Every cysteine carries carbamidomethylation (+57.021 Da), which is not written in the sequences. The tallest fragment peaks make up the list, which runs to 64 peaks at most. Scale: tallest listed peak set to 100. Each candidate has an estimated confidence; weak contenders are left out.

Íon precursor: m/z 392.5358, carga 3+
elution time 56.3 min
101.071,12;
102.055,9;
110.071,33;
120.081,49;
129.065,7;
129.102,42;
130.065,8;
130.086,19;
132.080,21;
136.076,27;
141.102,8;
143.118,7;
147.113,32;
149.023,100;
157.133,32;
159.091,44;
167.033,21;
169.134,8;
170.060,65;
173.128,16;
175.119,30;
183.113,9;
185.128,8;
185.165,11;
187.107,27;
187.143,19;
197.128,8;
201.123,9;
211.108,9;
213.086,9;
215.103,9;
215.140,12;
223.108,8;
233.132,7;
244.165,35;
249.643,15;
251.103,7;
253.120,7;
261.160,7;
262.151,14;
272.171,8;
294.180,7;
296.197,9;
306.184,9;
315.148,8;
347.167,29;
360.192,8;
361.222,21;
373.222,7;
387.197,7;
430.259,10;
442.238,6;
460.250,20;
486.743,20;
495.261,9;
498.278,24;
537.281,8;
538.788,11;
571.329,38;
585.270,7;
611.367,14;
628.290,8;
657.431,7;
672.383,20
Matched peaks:
Imm-Q: 101.071
Imm-H: 110.071
Imm-Y: 136.076
Imm-W: 159.091
y1: 175.119
y4^2: 249.643
y2: 262.151
y5^2: 306.184
b2: 315.148
y3: 361.222
y8-NH3^2: 486.743
y8^2: 495.261
y4: 498.278
y5: 611.367
Rank 1: WQSYLHVSR
Estimated confidence: firm
Other possibilities: none
Calculated monoisotopic mass: 1174.5883 Da | Error: -2.4 ppm | Matched intensity: 25% | Cleavages seen: 7 of 8 | Order not fixed by the main ion series: S3-Y4

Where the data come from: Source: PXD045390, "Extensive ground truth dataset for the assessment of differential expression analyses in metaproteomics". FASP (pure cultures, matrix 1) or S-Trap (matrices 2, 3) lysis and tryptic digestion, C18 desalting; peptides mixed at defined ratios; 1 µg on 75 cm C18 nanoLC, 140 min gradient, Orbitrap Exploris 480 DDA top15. Enzyme used for proteolysis: trypsin. Instrument and fragmentation method: Orbitrap Exploris 480, HCD.